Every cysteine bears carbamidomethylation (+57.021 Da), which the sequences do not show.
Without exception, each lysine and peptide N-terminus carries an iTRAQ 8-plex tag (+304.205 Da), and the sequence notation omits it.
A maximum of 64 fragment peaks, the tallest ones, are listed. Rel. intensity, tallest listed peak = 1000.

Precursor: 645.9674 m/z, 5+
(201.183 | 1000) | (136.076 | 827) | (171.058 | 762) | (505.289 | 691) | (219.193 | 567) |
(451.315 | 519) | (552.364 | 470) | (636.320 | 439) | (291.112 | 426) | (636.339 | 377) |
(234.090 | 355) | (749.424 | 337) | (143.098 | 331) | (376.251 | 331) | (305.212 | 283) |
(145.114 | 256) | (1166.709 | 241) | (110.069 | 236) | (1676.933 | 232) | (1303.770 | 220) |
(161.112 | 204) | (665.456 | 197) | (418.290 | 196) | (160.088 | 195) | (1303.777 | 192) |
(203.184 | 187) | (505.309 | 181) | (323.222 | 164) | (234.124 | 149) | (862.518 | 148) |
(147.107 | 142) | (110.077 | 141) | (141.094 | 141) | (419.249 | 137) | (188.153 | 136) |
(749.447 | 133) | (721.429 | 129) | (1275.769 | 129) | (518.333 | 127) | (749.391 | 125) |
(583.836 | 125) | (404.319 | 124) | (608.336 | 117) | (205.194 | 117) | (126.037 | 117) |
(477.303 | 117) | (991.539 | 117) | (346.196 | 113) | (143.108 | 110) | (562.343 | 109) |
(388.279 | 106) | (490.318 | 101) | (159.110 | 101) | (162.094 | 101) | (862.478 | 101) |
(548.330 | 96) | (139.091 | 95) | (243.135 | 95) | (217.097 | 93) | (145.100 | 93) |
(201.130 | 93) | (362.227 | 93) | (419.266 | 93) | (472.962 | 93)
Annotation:
| m/z | ion |
|---|---|
| 451.315 | y1 |
| 552.364 | y2 |
| 665.456 | y3 |
| 376.251 | b1 |
| 505.289 | b2 |
| 636.339 | b3 |
| 749.424 | b4 |
| 991.539 | b6 |
| 477.303 | a2 |
| 608.336 | a3 |
| 136.076 | Imm-Y |
| 305.212 | tag ion |
Call: AEMIIEKNTDGVNFYNILTK
Confidence in the match: fairly confident, 90%
Runners-up: n/a
Formula: C124[13C]21H237N34[15N]3O42S
Monoisotopic mass: 3224.7883 Da
Error: +3.8 ppm
Matched intensity: 30%
Backbone bonds with an ion: 8 of 19
Protein: Retinoid-inducible serine carboxypeptidase (Scpep1, Q920A5)
Species: Mus musculus
Neutral mass: 3224.801 Da
Order not shown by the fragments: I5-E6, K7-I17

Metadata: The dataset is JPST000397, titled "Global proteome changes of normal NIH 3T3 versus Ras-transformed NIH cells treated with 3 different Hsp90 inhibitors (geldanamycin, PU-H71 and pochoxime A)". Organism(s): Mus musculus. Sample conditions: material: cultured fibroblast cells; time: 24 h treatment; medium: DMEM with 10% fetal bovine serum; mixed in run: normal NIH-3T3 and Ras-transformed NIH-3T3 cells treated with vehicle (DMSO), geldanamycin, PU-H71 or pochoxime A. The proteins were cleaved with trypsin. What were the spectra measured on? TripleTOF 5600.